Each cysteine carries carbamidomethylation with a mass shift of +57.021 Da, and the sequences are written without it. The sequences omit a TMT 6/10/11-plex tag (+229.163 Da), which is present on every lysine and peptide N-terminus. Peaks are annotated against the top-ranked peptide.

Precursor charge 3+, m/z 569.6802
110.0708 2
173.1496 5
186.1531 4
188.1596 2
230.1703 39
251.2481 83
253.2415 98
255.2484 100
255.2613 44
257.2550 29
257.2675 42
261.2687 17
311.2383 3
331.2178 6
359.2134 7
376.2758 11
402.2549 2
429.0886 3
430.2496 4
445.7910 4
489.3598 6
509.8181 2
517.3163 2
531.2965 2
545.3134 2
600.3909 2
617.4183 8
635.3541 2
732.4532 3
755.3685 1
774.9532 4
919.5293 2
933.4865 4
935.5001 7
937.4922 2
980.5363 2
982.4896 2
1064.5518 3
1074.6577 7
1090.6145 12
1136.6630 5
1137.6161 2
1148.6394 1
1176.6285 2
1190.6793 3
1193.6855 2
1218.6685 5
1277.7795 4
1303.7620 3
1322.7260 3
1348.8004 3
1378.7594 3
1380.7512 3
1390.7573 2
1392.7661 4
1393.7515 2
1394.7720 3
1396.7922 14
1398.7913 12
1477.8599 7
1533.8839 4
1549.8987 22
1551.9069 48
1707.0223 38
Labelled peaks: 376.28 (y1+ +K); 489.36 (y2+ +L); 617.42 (y3+ +Q); 732.45 (y4+ +D); 1277.78 (y7+ +TSK); 359.21 (b1+ +E); 430.25 (b2+ +A); 531.30 (b3+ +T); 1090.61 (b6+ +SKD); 1218.67 (b7+ +Q); 600.39 (y3-NH3+); 331.22 (a1+); 402.25 (a2+); 1190.68 (a7+); 1707.02 (precursor+); 230.17 (intact tag)
Putative peptide: EATSKDQLK
Reliability: 90%
Matched intensity: 20%
Stretches of unproven order: S4-K5

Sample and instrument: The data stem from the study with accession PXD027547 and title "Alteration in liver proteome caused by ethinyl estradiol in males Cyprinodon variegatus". Material from Cyprinodon variegatus was analysed. Conditions of this sample: run type: fraction series; material: liver; sex: male; TMT mix: 5 ethinyl estradiol 100 ng/L pools and 5 solvent control (DMSO) pools; time: 7 days exposure. The enzyme used for digestion was trypsin. The experiment used LTQ Orbitrap Elite as its mass spectrometer.